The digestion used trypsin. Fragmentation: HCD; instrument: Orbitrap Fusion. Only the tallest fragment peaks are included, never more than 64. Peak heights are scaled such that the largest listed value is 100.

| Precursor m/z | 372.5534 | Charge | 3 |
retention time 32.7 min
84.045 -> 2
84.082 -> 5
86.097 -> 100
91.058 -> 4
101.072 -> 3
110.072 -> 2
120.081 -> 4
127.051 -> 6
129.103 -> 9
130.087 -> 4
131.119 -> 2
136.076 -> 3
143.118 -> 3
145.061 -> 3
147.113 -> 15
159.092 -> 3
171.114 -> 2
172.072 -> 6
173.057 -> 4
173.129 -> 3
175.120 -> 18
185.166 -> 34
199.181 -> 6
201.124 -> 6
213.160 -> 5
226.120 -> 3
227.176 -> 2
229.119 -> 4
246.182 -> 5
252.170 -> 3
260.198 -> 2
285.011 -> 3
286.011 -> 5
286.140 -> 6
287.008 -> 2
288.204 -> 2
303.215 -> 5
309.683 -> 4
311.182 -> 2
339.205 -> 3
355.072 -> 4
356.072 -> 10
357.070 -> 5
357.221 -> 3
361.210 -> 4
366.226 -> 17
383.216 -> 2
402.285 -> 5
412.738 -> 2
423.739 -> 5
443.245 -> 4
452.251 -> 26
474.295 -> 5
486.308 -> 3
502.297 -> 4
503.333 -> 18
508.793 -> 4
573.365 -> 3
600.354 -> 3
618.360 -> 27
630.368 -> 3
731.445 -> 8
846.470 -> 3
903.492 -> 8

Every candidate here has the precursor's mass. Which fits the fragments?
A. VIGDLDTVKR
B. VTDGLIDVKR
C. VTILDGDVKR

A, namely VIGDLDTVKR.

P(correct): 99%
Assigned peaks: 84.082 is imm K-NH3, 86.097 is imm L/I, 143.118 is int IG-CO, 145.061 is int GD-CO, 171.114 is int IG, 173.057 is int GD, 173.129 is int TV-CO, 175.120 is y1, 185.166 is a2, 201.124 is int TV, 213.160 is b2, 229.119 is int DL, 252.170 is y4++, 286.140 is int IGD, 303.215 is y2, 309.683 is y5++, 357.221 is y6-H2O++, 366.226 is y6++, 402.285 is y3, 423.739 is y7++, 443.245 is y8-H2O++, 452.251 is y8++, 486.308 is y4-NH3, 503.333 is y4, 508.793 is y9++, 600.354 is y5-H2O, 618.360 is y5, 731.445 is y6, 846.470 is y7, 903.492 is y8